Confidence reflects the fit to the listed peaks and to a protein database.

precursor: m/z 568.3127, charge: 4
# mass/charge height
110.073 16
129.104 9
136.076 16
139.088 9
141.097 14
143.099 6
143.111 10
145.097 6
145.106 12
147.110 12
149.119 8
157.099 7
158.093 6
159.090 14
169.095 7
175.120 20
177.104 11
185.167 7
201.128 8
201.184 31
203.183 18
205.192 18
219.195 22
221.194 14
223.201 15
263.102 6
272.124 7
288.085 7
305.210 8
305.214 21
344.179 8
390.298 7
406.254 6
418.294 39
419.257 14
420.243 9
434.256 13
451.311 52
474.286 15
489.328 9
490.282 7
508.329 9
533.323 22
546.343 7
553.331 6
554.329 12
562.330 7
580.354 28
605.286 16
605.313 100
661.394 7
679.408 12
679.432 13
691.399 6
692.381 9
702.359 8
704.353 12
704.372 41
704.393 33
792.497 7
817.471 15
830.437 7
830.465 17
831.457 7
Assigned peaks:
451.31	y1
580.35	y2
679.43	y3
419.26	b1
605.31	b3
704.39	b4
817.47	b5
272.12	int(DGV)
288.09	int(DDG)
305.21	intact tag
Proposed peptide: [iTRAQ8plex]-NADVIAGFDDGVIVEK[iTRAQ8plex] (prob. 0.90)
Modified residues: an iTRAQ 8-plex tag on the N-terminus and an iTRAQ 8-plex tag on K16
Chemical formula: C87[13C]14H164N24[15N]2O32
Theoretical neutral mass: 2269.2415 Da
Mass error: -8.7 ppm
Share of listed intensity explained: 31%
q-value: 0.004
Precursor neutral mass: 2269.222 Da
Residues the ladder does not order: A2-D3, A6-I13

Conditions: Taxonomy: Felis catus. Sample conditions: time: 7 days post-infection. The proteins were cleaved with trypsin. Instrument | TripleTOF 5600.